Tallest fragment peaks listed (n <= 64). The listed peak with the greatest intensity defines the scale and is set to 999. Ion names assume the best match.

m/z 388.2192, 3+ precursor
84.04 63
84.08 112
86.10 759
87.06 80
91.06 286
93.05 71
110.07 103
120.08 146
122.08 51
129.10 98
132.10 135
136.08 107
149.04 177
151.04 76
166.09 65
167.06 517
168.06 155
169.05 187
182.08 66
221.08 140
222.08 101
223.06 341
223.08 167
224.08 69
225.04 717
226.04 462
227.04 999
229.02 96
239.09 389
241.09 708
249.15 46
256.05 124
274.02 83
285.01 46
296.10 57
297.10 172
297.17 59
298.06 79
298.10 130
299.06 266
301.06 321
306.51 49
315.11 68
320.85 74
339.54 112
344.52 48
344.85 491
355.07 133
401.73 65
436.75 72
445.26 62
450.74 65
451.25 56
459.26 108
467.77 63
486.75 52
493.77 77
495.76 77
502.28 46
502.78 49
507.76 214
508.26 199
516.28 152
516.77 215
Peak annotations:
imm(L/I)	86.10
b8-NH3(2+)	507.76
b8(2+)	516.28
imm(F)	120.08
y1	132.10
b7(2+)	459.26
imm(N)	87.06
b7-NH3(2+)	450.74
imm(E-H2O)	84.04
Potential peptides:
#1 RRRFETANL (65%)
Observed mass: 1161.636 Da

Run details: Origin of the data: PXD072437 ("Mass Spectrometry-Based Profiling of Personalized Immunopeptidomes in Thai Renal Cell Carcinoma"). The sample originates from Homo sapiens. Experimental condition: material: kidney tumour tissue; clinical group: renal cell carcinoma; extract: HLA class I immunopeptides (W6/32 immunoprecipitation); fraction: 1. The experiment did not involve protease digestion of the sample. Instrument: Q Exactive HF.